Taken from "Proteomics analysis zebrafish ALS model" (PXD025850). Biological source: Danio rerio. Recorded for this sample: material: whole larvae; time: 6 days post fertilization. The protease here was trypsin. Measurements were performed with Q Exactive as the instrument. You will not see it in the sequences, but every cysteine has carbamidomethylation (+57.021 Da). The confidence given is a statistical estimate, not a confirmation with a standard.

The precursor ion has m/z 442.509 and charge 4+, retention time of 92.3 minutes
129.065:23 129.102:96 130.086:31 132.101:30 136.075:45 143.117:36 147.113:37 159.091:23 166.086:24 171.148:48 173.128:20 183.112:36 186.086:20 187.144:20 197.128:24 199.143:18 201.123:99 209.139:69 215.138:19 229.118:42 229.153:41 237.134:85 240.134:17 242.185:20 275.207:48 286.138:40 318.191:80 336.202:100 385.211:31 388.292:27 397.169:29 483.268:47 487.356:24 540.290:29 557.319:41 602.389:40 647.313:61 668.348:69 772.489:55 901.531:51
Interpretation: HVVFGQVVEGLDVIKK - firm
Mods: none | Elemental formula: C82H135N21O22 | Bond coverage: 12 of 15 | Taxon: Danio rerio | Precursor neutral mass: 1766.007 Da | Residues whose order the peaks leave open: H1-V2, G10-L11
Peak assignments: 336.202 (b3+), 201.123 (int(VE-CO)), 129.102 (y1-H2O+), 237.134 (b2+), 318.191 (b3-H2O+), 209.139 (a2+), 668.348 (b6+), 772.489 (y7+), 901.531 (y8+), 171.148 (int(VV-CO)), 275.207 (y2+), 483.268 (b4+), 229.118 (int(VE)), 286.138 (int(VEG)), 602.389 (y5+), 147.113 (y1+), 130.086 (y1-NH3+), 540.290 (b5+), 388.292 (y3+), 487.356 (y4+), 186.086 (int(GQ)), 242.185 (int(IK)), 199.143 (int(VV))